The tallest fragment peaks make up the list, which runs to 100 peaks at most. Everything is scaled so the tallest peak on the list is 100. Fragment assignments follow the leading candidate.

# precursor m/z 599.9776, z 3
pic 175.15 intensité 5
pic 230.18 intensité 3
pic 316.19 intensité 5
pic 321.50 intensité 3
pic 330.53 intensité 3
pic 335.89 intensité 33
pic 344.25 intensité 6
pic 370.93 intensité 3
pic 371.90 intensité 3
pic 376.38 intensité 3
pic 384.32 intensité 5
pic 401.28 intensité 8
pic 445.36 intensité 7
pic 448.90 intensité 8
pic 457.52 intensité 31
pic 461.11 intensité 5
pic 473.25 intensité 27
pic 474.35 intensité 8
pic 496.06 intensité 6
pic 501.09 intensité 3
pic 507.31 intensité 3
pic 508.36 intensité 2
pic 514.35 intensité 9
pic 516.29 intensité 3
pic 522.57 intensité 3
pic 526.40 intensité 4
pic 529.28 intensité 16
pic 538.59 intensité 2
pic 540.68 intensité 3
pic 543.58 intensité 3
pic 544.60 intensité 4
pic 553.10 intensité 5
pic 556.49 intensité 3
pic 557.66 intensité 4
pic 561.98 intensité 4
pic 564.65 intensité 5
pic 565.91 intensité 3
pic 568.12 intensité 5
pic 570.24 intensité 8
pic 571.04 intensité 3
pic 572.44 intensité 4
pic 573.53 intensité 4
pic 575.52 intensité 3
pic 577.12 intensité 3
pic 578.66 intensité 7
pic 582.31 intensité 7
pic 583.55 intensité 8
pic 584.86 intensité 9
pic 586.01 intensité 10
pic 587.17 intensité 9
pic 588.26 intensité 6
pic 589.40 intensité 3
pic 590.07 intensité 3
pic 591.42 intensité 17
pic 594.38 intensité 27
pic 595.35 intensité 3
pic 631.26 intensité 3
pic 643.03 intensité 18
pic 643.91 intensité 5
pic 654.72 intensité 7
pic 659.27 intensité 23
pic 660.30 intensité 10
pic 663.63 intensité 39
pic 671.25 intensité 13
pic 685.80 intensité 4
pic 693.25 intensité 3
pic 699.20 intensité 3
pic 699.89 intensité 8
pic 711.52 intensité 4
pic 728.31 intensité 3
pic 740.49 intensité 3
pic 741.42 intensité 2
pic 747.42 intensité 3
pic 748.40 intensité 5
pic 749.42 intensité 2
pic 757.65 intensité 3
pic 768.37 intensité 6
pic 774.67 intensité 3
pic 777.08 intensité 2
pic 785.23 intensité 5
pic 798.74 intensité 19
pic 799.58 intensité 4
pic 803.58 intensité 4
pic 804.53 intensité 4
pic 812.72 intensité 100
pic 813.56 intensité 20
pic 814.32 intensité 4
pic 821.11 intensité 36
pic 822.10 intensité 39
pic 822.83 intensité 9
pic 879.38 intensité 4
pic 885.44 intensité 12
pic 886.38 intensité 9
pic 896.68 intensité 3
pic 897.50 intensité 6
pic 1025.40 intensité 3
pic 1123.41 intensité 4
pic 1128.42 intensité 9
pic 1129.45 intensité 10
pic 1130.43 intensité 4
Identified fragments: y1 = 175.15 | a1 = 316.19 | y5(2+) = 335.89 | b1 = 344.25 | y3 = 401.28 | y7(2+) = 457.52 | b2 = 473.25 | b2 iso1 = 474.35 | y4 = 514.35 | y9(2+) = 570.24 | precursor-H2O(3+) = 594.38 | b8(2+) = 643.03 | b3 = 659.27 | b3 iso1 = 660.30 | y10(2+) = 663.63 | b11(2+) = 812.72 | b5 = 885.44 | b5 iso1 = 886.38 | b7 = 1128.42
Candidate: [TMT6plex]-NEWPEQDRLPER
Probability: 99%
Other candidates: none found
Precursor error: +5.6 ppm | Explained intensity: 45% | Backbone bonds with an ion: 8 of 11 | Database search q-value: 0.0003 | Protein's organism: Mus musculus | Neutral mass: 1796.911 Da | Order not fixed by the main ion series: P4-E5, Q6-D7, P10-E11

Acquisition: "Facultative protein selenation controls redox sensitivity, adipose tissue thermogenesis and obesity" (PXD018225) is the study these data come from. The biological source of the sample is Mus musculus. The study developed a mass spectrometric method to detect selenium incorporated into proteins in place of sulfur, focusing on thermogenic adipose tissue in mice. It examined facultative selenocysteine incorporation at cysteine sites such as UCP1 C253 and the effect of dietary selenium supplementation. Cleaved with trypsin. The spectra come from LTQ Orbitrap Velos, and fragmentation was by CID. MS2 resolution: low (0.5 m/z tolerance).